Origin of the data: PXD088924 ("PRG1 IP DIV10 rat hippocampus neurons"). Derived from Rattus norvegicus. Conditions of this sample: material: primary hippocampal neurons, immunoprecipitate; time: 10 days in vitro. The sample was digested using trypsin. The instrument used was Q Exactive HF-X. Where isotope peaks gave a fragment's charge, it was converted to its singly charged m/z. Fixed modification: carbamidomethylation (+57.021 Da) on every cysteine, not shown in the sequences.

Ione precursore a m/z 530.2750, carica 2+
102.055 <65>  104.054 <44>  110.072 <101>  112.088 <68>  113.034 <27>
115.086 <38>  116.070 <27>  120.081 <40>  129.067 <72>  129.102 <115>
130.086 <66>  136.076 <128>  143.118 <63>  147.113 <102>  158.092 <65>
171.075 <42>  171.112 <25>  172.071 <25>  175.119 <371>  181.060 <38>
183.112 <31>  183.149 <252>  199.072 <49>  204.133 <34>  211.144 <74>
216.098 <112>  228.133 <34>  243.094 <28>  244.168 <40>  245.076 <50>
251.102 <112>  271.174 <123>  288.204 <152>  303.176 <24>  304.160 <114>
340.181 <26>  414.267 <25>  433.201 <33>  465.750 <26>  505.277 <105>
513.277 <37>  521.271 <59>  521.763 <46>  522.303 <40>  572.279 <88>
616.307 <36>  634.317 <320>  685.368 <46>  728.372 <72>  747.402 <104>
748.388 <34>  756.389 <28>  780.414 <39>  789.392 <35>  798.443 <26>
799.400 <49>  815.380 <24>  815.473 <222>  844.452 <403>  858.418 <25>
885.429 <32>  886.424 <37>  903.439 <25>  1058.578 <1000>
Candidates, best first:
1. TNPIETTGAR 0.99
Chemical formula: C43H74N14O17
Monoisotopic mass: 1058.5356 Da
Error: -0.2 ppm
Backbone bonds with an ion: 6 of 9
Precursor neutral mass: 1058.535 Da
Labelled peaks: imm. E (102.055); imm. R-NH3 (112.088); y1-NH3+ (158.092); y1+ (175.119); b2-NH3+ (199.072); b2+ (216.098); y3+ (303.176); y5+ (505.277); prec-H2O++ (521.271); prec-NH3++ (521.763); y6-H2O+ (616.307); y6+ (634.317); y7+ (747.402); y8+ (844.452); b9+ (885.429)